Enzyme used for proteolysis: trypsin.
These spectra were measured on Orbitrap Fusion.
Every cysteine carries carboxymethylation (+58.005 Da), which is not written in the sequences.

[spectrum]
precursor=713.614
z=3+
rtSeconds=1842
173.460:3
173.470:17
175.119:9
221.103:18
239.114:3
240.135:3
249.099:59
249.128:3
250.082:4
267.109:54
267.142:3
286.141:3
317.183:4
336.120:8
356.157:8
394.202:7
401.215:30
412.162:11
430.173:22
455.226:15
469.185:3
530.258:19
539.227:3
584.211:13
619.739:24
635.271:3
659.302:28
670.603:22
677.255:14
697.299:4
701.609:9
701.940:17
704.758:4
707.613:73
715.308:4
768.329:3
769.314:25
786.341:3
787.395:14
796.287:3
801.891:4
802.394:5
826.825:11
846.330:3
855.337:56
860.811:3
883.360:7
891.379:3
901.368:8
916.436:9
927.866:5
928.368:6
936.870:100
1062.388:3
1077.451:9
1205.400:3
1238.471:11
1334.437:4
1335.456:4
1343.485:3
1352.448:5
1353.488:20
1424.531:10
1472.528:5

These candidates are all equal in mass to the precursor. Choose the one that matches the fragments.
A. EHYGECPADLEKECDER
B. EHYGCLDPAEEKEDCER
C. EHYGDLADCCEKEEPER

C
A count of matched b and y ions gives 7 for A, 6 for B and 25 for C.

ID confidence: high
Assigned peaks: 175.119 (y1) | 239.114 (a2) | 249.099 (b2-H2O) | 267.109 (b2) | 286.141 (int. GDL) | 336.120 (int. YGD) | 394.202 (y6^2+) | 401.215 (y3) | 412.162 (b3-H2O) | 430.173 (b3) | 469.185 (b4-H2O) | 530.258 (y4) | 539.227 (y8^2+) | 584.211 (b5-H2O) | 619.739 (y9^2+) | 659.302 (y5) | 670.603 (y16^3+) | 677.255 (y10^2+) | 697.299 (b6-H2O) | 707.613 (precursor-H2O^3+) | 715.308 (b6) | 768.329 (b7-H2O) | 769.314 (y12^2+) | 786.341 (b7) | 787.395 (y6) | 796.287 (b13-H2O^2+) | 826.825 (y13^2+) | 846.330 (y14-H2O^2+) | 855.337 (y14^2+) | 860.811 (b14-H2O^2+) | 883.360 (b8-H2O) | 901.368 (b8) | 916.436 (y7) | 927.866 (y15-H2O^2+) | 928.368 (y15-H2O^2+ 13C) | 936.870 (y15^2+) | 1062.388 (b9) | 1077.451 (y8) | 1205.400 (b10-H2O) | 1238.471 (y9) | 1334.437 (b11-H2O) | 1352.448 (b11) | 1353.488 (y10) | 1424.531 (y11)